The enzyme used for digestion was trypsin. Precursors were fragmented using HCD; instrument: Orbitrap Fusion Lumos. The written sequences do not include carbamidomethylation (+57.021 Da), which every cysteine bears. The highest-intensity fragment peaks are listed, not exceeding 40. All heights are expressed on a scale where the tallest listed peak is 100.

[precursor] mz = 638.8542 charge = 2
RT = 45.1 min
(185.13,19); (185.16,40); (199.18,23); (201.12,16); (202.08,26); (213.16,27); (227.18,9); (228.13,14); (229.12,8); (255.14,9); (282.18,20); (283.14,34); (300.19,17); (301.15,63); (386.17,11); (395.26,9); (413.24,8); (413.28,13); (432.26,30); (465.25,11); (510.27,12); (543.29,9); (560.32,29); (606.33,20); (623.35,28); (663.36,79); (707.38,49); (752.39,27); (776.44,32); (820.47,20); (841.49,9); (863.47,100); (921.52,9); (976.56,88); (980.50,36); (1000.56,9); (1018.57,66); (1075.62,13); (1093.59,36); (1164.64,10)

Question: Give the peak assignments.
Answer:
606.33,y6
663.36,y7
776.44,y8
863.47,y9
976.56,y10
1075.62,y11
202.08,b2
301.15,b3
283.14,b3-H2O
185.16,internal VL-CO
201.12,internal LS
213.16,internal VL
228.13,internal LGG
282.18,internal SVL-H2O
300.19,internal SVL
413.28,internal VLSL

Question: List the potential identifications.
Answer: NSVLSLGGGFLGR (prob. 99%)

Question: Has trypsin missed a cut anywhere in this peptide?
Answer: Missed cleavages: none.